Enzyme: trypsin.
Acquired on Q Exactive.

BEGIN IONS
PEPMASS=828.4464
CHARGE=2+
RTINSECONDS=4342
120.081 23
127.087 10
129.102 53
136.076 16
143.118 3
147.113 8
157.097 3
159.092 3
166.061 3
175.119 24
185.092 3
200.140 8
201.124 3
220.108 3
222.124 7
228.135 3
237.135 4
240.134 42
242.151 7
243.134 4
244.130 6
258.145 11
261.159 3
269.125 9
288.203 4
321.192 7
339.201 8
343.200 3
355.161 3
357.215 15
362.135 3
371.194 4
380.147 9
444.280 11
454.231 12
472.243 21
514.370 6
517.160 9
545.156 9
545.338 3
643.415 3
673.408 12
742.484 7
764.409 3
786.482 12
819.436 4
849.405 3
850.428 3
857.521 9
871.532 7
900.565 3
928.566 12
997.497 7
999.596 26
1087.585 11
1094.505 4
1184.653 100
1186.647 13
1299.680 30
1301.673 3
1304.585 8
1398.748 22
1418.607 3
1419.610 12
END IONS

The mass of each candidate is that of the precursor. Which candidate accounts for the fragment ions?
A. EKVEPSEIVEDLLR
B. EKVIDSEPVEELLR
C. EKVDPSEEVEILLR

C, EKVDPSEEVEILLR.

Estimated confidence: 99%
Annotation: 1184.653: y10, 240.134: b2-H2O, 1299.680: y11, 175.119: y1, 1398.748: y12, 472.243: b4, 357.215: b3, 454.231: b4-H2O, 258.145: b2, 339.201: b3-H2O, 742.484: y6, 871.532: y7, 514.370: y4, 819.436: precursor-H2O++, 243.134: int(EI), 288.203: y2, 643.415: y5, 157.097: int(PS-CO), 185.092: int(PS), 343.200: int(KVD)